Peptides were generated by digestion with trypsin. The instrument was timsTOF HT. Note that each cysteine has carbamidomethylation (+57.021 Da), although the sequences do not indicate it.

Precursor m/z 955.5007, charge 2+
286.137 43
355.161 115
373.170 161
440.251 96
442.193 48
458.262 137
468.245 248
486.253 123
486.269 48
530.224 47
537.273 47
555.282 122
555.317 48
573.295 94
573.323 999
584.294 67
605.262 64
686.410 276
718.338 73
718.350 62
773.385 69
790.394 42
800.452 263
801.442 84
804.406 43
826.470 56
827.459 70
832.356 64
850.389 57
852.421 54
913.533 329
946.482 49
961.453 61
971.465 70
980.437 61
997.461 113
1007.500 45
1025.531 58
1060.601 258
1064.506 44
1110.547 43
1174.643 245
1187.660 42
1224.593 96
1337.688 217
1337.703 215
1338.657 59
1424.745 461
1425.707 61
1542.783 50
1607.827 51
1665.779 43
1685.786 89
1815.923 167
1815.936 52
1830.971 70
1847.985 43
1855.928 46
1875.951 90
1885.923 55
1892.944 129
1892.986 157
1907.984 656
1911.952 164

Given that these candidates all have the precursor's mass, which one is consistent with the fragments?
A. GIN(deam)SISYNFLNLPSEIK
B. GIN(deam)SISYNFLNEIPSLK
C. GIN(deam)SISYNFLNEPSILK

A; GIN(deam)SISYNFLNLPSEIK. In terms of matched b and y ions, the counts are 17 for A, 15 for B and 15 for C.

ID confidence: 95%
Ions assigned:
| m/z | ion |
|---|---|
| 286.14 | b_3 |
| 355.16 | b_4-H2O |
| 373.17 | b_4 |
| 458.26 | y_4-H2O |
| 468.25 | b_5-H2O |
| 486.25 | b_5 |
| 555.28 | b_6-H2O |
| 555.32 | y_5-H2O |
| 573.30 | b_6 |
| 573.32 | y_5 |
| 686.41 | y_6 |
| 718.34 | b_7-H2O |
| 800.45 | y_7 |
| 804.41 | y_14-NH3++ |
| 850.39 | b_8 |
| 913.53 | y_8 |
| 946.48 | p-H2O++ |
| 980.44 | b_9-NH3 |
| 997.46 | b_9 |
| 1060.60 | y_9 |
| 1110.55 | b_10 |
| 1174.64 | y_10 |
| 1224.59 | b_11 |
| 1337.69 | b_12 |
| 1337.70 | y_11 |
| 1424.75 | y_12 |
| 1607.83 | y_14-NH3 |